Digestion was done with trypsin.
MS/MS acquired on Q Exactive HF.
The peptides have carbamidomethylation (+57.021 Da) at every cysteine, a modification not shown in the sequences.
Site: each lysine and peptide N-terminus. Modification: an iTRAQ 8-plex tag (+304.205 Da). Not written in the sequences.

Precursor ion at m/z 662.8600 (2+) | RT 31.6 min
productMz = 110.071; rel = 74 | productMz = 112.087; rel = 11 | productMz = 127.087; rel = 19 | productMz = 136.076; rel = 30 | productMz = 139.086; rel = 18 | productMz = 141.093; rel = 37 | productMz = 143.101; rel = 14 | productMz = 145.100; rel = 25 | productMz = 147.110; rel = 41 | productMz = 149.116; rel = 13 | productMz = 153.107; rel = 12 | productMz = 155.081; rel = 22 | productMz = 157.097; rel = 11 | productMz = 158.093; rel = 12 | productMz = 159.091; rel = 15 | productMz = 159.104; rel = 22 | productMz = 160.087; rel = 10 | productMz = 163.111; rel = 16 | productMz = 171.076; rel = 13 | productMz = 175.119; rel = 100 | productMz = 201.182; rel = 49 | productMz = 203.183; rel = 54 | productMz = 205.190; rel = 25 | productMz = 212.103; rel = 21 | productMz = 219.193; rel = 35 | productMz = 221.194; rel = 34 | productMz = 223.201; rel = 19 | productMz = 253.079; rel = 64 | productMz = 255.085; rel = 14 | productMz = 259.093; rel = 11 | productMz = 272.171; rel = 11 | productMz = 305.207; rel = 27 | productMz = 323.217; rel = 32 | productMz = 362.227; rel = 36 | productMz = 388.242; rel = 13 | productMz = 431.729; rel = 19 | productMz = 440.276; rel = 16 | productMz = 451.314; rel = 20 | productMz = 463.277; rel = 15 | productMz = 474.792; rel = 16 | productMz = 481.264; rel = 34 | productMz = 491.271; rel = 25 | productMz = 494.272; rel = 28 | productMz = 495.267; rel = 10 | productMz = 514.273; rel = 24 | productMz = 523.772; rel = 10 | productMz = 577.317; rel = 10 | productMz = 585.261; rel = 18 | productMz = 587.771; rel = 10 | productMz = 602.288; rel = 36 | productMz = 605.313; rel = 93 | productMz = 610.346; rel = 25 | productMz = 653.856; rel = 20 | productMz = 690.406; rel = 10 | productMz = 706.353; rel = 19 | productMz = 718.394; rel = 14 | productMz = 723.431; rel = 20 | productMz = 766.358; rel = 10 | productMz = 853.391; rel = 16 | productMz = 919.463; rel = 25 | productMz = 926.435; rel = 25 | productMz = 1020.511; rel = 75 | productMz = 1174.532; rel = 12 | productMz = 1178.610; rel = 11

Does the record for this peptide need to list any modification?
None to report.

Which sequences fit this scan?
TGFIPSQDR (0.99)

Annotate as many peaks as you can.
112.087 imm R-NH3, 158.093 y1-NH3, 175.119 y1, 431.729 y7^2, 463.277 b2, 585.261 y5-NH3, 602.288 y5, 610.346 b3, 653.856 precursor-H2O^2, 723.431 b4, 919.463 y8

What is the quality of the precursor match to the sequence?
The m/z should be 662.8618 in theory, so the error is -2.7 ppm.

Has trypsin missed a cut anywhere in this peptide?
Missed cleavages: none.

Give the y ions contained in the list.
y1, y5, y7 and y8.

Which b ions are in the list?
b2, b3 and b4.